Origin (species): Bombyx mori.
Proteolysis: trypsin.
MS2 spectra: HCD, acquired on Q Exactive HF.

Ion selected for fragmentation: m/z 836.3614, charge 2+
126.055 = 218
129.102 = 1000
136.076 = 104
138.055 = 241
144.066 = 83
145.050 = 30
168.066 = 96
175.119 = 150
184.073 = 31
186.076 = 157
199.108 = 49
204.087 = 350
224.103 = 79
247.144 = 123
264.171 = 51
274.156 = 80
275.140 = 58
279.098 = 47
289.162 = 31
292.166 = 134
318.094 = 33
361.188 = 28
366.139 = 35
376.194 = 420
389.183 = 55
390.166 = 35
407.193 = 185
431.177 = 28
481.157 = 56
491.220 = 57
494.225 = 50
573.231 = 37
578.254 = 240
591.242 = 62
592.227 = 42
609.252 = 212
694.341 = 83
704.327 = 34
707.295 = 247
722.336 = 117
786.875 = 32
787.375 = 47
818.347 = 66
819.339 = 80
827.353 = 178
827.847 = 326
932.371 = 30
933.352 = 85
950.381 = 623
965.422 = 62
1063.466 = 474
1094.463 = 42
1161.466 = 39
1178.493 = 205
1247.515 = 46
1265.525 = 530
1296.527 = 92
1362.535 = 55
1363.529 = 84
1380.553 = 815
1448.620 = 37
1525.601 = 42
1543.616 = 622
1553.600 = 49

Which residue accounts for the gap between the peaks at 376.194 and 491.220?
It works out to 115.026, which fits aspartate (D) (residue mass 115.027).

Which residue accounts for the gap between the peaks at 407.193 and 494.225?
A residue mass of 87.032, that of serine (S), matches the observed gap of 87.032.

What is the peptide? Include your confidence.
* KYDSDINEESDSNR, probability 99%

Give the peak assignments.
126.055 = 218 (?)
129.102 = 1000 (?)
136.076 = 104 (imm(Y))
138.055 = 241 (?)
144.066 = 83 (?)
145.050 = 30 (?)
168.066 = 96 (?)
175.119 = 150 (y1)
184.073 = 31 (?)
186.076 = 157 (?)
199.108 = 49 (?)
204.087 = 350 (?)
224.103 = 79 (?)
247.144 = 123 (?)
264.171 = 51 (a2)
274.156 = 80 (b2-H2O)
275.140 = 58 (b2-NH3)
279.098 = 47 (int YD)
289.162 = 31 (y2)
292.166 = 134 (b2)
318.094 = 33 (int DSD)
361.188 = 28 (?)
366.139 = 35 (?)
376.194 = 420 (y3)
389.183 = 55 (b3-H2O)
390.166 = 35 (b3-NH3)
407.193 = 185 (b3)
431.177 = 28 (int DSDI)
481.157 = 56 (int YDSD)
491.220 = 57 (y4)
494.225 = 50 (b4)
573.231 = 37 (?)
578.254 = 240 (y5)
591.242 = 62 (?)
592.227 = 42 (b5-NH3)
609.252 = 212 (b5)
694.341 = 83 (a6)
704.327 = 34 (b6-H2O)
707.295 = 247 (y6)
722.336 = 117 (b6)
786.875 = 32 (?)
787.375 = 47 (?)
818.347 = 66 (?)
819.339 = 80 (?)
827.353 = 178 (prec-H2O(2+))
827.847 = 326 (prec-NH3(2+))
932.371 = 30 (y8-H2O)
933.352 = 85 (y8-NH3)
950.381 = 623 (y8)
965.422 = 62 (b8)
1063.466 = 474 (y9)
1094.463 = 42 (b9)
1161.466 = 39 (y10-NH3)
1178.493 = 205 (y10)
1247.515 = 46 (y11-H2O)
1265.525 = 530 (y11)
1296.527 = 92 (b11)
1362.535 = 55 (y12-H2O)
1363.529 = 84 (y12-NH3)
1380.553 = 815 (y12)
1448.620 = 37 (?)
1525.601 = 42 (y13-H2O)
1543.616 = 622 (y13)
1553.600 = 49 (?)

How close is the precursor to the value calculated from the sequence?
Theoretical m/z 836.3583; mass error +3.7 ppm.

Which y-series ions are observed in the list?
y1, y2, y3, y4, y5, y6, y8, y9, y10, y11, y12 and y13.

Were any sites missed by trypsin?
Cleavage was missed after K1, for a total of 1.

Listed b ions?
b2, b3, b4, b5, b6, b8, b9 and b11.